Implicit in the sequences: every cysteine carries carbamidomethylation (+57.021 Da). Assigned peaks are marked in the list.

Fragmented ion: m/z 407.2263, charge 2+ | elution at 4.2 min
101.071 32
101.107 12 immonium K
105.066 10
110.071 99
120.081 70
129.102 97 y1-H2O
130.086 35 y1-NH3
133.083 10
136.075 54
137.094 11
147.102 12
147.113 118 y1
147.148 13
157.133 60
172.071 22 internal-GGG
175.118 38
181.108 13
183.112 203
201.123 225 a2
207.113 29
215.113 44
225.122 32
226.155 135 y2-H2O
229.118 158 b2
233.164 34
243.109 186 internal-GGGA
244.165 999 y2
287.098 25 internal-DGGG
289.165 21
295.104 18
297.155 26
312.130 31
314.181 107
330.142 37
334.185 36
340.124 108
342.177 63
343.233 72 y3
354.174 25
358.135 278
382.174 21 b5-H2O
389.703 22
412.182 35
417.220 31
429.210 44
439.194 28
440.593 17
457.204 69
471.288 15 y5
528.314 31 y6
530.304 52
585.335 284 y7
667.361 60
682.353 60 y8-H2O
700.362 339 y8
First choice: LDGGGAVPK (confident)
Mods: none
Chemical formula: C35H60N10O12
Calculated monoisotopic mass: 812.4392 Da
Precursor mass error: -1.4 ppm
Backbone bonds with an ion: 7 of 8
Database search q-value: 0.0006
Measured neutral mass: 812.438 Da
Residues the ladder does not order: G5-A6

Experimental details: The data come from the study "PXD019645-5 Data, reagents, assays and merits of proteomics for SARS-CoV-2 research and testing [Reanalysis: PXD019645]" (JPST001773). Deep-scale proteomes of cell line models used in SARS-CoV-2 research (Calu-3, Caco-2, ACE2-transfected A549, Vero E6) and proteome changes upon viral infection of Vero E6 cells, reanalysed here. The digesting enzyme was trypsin. Instrument used: Orbitrap Fusion Lumos.